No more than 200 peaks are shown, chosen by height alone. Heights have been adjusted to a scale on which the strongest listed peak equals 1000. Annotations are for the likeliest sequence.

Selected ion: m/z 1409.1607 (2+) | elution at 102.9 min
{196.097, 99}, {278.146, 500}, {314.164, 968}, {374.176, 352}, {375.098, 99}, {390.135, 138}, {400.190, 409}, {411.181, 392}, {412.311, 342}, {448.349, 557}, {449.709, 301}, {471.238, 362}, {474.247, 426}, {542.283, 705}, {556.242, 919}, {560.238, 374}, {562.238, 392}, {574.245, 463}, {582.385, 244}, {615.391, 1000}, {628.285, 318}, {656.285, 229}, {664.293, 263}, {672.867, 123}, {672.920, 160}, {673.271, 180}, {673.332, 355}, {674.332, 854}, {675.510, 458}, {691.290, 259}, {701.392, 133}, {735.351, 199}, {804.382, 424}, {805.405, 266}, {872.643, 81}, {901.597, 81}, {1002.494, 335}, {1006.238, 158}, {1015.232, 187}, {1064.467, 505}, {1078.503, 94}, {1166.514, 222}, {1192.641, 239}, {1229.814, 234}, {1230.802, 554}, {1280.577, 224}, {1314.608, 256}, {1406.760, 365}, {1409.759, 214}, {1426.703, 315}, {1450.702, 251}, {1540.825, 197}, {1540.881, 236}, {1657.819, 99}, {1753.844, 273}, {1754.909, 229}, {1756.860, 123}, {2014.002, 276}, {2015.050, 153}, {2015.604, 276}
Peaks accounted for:
y13 1426.70
y16 +VDI 1753.84
y18 +PY 2014.00
b3 +EAL 314.16
b5 +ME 574.25
b6 +V 673.33
b9 +MPY 1064.47
b5-18 556.24
Top hit: EALMEVMPYVDILFGNETEAATFAR - 0.60

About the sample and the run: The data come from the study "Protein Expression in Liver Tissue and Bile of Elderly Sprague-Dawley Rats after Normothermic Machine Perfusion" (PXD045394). Species of origin: Rattus norvegicus. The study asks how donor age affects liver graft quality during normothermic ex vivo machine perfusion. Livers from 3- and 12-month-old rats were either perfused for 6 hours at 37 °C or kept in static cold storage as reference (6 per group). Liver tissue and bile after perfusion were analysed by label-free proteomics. Recorded for this sample: strain: Sprague-Dawley; material: liver tissue. The peptides result from digestion with trypsin. Instrument of acquisition: impact II.